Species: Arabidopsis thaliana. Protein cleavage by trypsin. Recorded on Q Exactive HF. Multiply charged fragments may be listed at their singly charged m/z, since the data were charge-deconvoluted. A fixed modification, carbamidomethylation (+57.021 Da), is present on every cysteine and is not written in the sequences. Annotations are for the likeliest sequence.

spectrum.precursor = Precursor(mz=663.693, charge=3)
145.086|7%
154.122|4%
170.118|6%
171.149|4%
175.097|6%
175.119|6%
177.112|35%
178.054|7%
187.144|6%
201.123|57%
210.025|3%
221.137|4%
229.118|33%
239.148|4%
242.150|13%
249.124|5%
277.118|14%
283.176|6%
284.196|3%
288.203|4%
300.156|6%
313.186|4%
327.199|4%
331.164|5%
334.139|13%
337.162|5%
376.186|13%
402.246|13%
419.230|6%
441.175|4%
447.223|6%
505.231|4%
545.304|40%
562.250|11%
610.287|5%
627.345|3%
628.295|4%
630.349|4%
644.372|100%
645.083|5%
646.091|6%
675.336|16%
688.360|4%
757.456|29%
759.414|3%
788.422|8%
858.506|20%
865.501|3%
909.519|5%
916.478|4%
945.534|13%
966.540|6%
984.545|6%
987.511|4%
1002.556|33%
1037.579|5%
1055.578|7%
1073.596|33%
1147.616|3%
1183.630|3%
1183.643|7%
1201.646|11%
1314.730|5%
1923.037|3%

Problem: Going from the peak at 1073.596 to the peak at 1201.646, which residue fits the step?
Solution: gap=128.050; residue=glutamine (Q); residue mass=128.059

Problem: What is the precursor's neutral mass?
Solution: The neutral mass is 1988.057 Da, from (m/z − 1.00728) × 3.

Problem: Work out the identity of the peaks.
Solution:
mz,ion
175.119,y1
201.123,a2
229.118,b2
242.150,int LQ
249.124,int FE-CO
277.118,int FE
284.196,int GIL
288.203,y2
300.156,int EGI
313.186,int LQA
334.139,int FEG
376.186,b3
402.246,y3
447.223,int LFEG
505.231,b4
545.304,y4
562.250,b5
627.345,y5-NH3
644.372,y5
675.336,b6
757.456,y6
788.422,b7
858.506,y7
916.478,b8
945.534,y8
984.545,y9-H2O
987.511,b9
1002.556,y9
1055.578,y10-H2O
1073.596,y10
1183.643,y11-H2O
1201.646,y11
1314.730,y12

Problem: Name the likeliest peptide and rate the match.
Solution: DLFEGILQAGSTIVE(+14.02)NLR
Estimated confidence: strong, 90%

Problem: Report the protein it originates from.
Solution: Acetyl-CoA carboxylase 1 (ACC1, Q38970), residues 1969 to 1986; number of other genes with the same peptide: 3.

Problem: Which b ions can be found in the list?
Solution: b2, b3, b4, b5, b6, b7, b8 and b9.